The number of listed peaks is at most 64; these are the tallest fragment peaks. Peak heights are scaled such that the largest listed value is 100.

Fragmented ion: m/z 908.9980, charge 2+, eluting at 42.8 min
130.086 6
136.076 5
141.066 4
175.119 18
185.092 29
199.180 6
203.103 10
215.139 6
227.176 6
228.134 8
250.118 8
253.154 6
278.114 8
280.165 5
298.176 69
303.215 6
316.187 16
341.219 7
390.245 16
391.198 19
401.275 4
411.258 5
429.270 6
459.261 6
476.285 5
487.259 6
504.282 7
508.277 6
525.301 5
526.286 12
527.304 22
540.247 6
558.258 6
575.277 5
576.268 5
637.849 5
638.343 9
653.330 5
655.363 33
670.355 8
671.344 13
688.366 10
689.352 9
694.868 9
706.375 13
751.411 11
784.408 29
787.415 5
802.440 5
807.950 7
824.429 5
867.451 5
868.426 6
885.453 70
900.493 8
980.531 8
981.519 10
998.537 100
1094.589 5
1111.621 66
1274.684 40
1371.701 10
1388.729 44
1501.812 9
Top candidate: TTLLNYILTEQHSKR
Probability: 99%
Elemental formula: C80H133N23O25
Error: -1.6 ppm
Residues whose order the peaks leave open: none
Assigned peaks: 998.537 y8+ | 885.453 y7+ | 298.176 b3-H2O+ | 1111.621 y9+ | 1388.729 y11+ | 1274.684 y10+ | 655.363 y5+ | 185.092 b2-H2O+ | 784.408 y6+ | 527.304 y4+ | 391.198 internal-LNY | 175.119 y1+ | 390.245 y3+ | 316.187 b3+ | 706.375 b6+ | 526.286 b5-NH3+ | 751.411 y12++ | 203.103 b2+ | 688.366 b6-H2O+ | 1371.701 y11-NH3+ | 981.519 y8-NH3+ | 1501.812 y12+ | 689.352 b6-NH3+ | 638.343 y5-NH3+ | 694.868 y11++ | 278.114 internal-NY | 900.493 precursor-NH3++ | 980.531 y8-H2O+ | 228.134 internal-LN | 250.118 internal-NY-CO | 341.219 internal-LLN | 504.282 internal-LLNY | 807.950 y13++ | 199.180 internal-LL-CO | 429.270 b4+ | 215.139 internal-TL | 868.426 y7-NH3+ | 303.215 y2+ | 227.176 internal-LL | 802.440 b7-NH3+ | 136.076 imm Y | 637.849 y10++ | 411.258 b4-H2O+ | 867.451 y7-H2O+ | 1094.589 y9-NH3+ | 525.301 b5-H2O+ | 401.275 a4+

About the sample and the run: The sample was prepared from Homo sapiens. Digest: trypsin. Fragmentation = HCD.